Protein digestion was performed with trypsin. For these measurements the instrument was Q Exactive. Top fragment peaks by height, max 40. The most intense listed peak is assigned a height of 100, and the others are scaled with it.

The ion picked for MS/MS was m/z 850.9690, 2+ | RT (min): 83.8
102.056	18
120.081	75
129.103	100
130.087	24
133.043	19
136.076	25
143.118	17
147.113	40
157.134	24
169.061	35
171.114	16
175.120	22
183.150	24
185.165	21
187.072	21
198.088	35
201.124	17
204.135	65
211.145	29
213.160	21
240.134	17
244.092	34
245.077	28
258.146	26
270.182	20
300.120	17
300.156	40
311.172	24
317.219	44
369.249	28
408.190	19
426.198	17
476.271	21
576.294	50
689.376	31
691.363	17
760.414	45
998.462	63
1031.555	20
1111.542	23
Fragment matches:
- 102.056: E immonium
- 129.103: y1-H2O
- 130.087: y1-NH3
- 133.043: C(cam) immonium
- 147.113: y1
- 157.134: a2
- 204.135: y2
- 270.182: internal VLG
- 300.156: b3
- 317.219: y3
- 369.249: internal GVVL
- 1031.555: y10
- 1111.542: b10-H2O
Sequence: LADELKGELC(+57.02)GVVLGK 0.90
Molecular formula: C74H129N19O24S
Precursor mass error: +3.3 ppm
Matched intensity: 38%
Cleavages seen: 5 of 15
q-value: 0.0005
Source protein: Electron transfer flavoprotein subunit alpha (HMPREF9195_00090, A0AA87NNY1)
Position in protein: 39-54
Neutral mass: 1699.923 Da
Order not fixed by the main ion series: L1-D3, E4-K6, G7-V13
Likely interfering peptide: EGGLSFIFC(+57.02)SQSIEK (2+), giving b2 187.072, b3 244.092, y4 476.271, y6 691.363, y8 998.462